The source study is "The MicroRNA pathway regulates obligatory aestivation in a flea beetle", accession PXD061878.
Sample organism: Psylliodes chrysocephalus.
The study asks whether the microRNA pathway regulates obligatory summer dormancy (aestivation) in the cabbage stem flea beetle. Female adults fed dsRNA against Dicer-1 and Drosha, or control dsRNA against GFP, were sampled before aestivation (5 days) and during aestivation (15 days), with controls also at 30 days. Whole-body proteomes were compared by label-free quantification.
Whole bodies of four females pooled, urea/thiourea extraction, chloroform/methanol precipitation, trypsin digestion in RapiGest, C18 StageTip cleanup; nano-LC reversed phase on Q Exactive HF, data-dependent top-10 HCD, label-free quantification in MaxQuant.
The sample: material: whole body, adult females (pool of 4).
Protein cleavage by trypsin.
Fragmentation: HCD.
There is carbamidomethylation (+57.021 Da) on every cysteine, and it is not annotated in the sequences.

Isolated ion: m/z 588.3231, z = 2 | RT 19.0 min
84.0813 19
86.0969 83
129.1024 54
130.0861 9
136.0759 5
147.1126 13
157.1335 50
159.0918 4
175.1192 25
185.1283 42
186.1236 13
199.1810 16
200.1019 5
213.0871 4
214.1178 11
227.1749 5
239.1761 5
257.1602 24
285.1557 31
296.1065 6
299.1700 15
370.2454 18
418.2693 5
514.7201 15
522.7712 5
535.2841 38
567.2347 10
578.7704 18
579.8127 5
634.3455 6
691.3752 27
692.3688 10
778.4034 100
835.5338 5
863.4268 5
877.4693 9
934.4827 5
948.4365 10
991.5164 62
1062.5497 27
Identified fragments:
86.0969: imm. L/I
157.1335: a2
175.1192: y1
185.1283: b2
214.1178: internal GGV
285.1557: internal AGGV
299.1700: b4
522.7712: y12-H2O^2+
535.2841: y5
579.8127: precursor-NH3^2+
634.3455: y6
691.3752: y7
778.4034: y8
877.4693: y9
934.4827: y10
991.5164: y11
1062.5497: y12
Peptide call: IAGGVSGVGTTTR
Assignment confidence: confident
Modified residues: none
Elemental formula: C48H86N16O18
Calculated mass: 1174.6306 Da
Error: +0.9 ppm
Intensity explained: 66%
Cleavages seen: 9 of 12
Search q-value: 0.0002
Source protein: Cellulase (PSYICH_LOCUS15006, A0A9P0DB65)
Protein positions: 26-38
Species: Psylliodes chrysocephalus
Precursor neutral mass: 1174.632 Da
Stretches of unproven order: G9-T12